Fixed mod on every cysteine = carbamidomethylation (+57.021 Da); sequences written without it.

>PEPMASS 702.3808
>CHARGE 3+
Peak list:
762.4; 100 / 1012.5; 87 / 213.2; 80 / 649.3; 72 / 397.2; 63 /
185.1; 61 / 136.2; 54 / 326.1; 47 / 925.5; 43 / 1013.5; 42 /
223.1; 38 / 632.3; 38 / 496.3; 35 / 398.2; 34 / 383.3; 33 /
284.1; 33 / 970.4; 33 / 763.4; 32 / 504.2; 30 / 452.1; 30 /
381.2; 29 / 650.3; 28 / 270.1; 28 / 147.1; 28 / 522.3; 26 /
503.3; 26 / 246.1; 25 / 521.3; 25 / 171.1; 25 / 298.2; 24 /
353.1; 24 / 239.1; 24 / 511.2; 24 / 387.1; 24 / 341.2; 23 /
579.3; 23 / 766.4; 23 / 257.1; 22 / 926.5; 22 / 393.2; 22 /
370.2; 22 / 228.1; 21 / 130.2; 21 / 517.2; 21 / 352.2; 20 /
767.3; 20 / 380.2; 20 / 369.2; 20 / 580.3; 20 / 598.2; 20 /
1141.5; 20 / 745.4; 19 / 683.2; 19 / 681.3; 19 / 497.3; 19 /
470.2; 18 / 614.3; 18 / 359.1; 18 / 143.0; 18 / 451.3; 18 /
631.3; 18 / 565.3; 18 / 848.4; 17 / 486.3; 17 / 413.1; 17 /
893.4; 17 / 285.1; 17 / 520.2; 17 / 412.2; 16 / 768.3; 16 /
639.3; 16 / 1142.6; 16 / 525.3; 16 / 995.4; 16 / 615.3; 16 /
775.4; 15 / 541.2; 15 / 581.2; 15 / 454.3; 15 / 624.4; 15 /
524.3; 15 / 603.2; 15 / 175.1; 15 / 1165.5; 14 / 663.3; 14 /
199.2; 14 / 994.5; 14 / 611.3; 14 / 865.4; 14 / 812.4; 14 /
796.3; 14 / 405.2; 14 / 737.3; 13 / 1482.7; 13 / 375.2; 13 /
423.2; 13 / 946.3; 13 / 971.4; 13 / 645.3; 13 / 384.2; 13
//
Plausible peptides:
- VLLAVQGPDAESYIQQFVK (99%)
Molecular formula: C97H153N23O29 | Monoisotopic mass: 2104.1205 Da | From protein: Aminomethyltransferase (gcvT, Q113P0) | Location: 159-177 | Precursor neutral mass: 2104.121 Da
Fragment matches: 136.2 imm Y, 147.1 y1, 185.1 a2, 213.2 b2, 228.1 y2-H2O, 246.1 y2, 298.2 a3, 326.1 b3, 369.2 a4, 375.2 y3-H2O, 393.2 y3, 397.2 b4, 496.3 b5, 503.3 y4-H2O, 504.2 y4-NH3, 521.3 y4, 624.4 b6, 631.3 y5-H2O, 632.3 y5-NH3, 649.3 y5, 650.3 y5 iso1, 681.3 b7, 745.4 y6-NH3, 762.4 y6, 763.4 y6 iso1, 893.4 b9, 925.5 y7, 926.5 y7 iso1, 994.5 y8-H2O or y18-H2O 2+, 995.4 y8-NH3, 1012.5 y8, 1013.5 y8 iso1, 1141.5 y9, 1142.6 y9 iso1

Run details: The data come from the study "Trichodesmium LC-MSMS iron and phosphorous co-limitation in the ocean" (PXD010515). The origin of the sample is Trichodesmium erythraeum IMS101. Sample conditions: strain: IMS101. Digested with trypsin. Mass spectrometer: Orbitrap Fusion. Low-resolution MS/MS; allow 0.5 m/z on fragment masses.